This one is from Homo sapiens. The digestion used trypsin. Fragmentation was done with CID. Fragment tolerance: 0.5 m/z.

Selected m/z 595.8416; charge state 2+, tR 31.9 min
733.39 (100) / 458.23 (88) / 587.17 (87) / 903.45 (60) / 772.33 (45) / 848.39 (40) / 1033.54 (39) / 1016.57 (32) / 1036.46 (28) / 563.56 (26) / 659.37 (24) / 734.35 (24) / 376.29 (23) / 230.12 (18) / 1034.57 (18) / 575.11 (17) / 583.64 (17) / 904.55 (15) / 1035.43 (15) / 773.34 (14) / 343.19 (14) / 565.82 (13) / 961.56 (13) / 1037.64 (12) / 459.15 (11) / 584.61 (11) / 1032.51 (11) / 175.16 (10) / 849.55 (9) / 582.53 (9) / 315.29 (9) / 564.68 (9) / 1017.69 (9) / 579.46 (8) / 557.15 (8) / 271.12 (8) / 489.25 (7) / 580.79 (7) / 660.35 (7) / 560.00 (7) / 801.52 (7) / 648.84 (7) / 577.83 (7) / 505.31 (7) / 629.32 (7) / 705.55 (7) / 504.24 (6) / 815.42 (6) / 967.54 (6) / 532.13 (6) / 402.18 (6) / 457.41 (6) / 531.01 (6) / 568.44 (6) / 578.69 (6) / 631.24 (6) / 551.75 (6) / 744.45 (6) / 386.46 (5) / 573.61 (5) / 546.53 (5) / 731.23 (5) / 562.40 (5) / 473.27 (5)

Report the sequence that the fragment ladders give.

The neutral mass of the precursor (m/z 595.8416, 2+) is 1189.669 Da.

y ions read from the C-terminal end; the starting point is water plus a proton (19.018):
y1 175.16: +156.14 = R
y(n) 733.39: +558.23 = unidentified residues
y(n) 848.39: +115.00 = D
Mass difference, last y ion to MH+: 342.29 = L/I with the terminal +229.16

Series: b; read from: N-terminus; start: a proton (1.007):
b1 343.19: +342.18 = L/I with the terminal +229.16
b2 458.23: +115.04 = D
b4 659.37: +201.14 = possibly N + S
b5 772.33: +112.96 = L/I
b6 903.45: +131.12 = M
b7 1016.57: +113.12 = L/I
Gap between the last b ion and the whole peptide (MH+, less water): 156.10 = R

These singly charged ions give only part of the sequence: (tmt)-LD(201.14 Da)LMLR. Mass does not tell L from I, so L stands for either.

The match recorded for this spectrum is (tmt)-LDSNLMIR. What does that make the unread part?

Gap 201.14 -> SN (201.075)
The whole peptide comes to 1189.669 Da, against 1189.669 measured.

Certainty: 98%
Peak identities:
175.16  y1
271.12  y2-NH3
315.29  a1
343.19  b1
402.18  y3-NH3
458.23  b2
459.15  b2 isotope
587.17  p-H2O++
629.32  y5-NH3
659.37  b4
660.35  b4 isotope
733.39  y6
734.35  y6 isotope
744.45  a5
772.33  b5
773.34  b5 isotope
848.39  y7
849.55  y7 isotope
903.45  b6
904.55  b6 isotope
1016.57  b7
1017.69  b7 isotope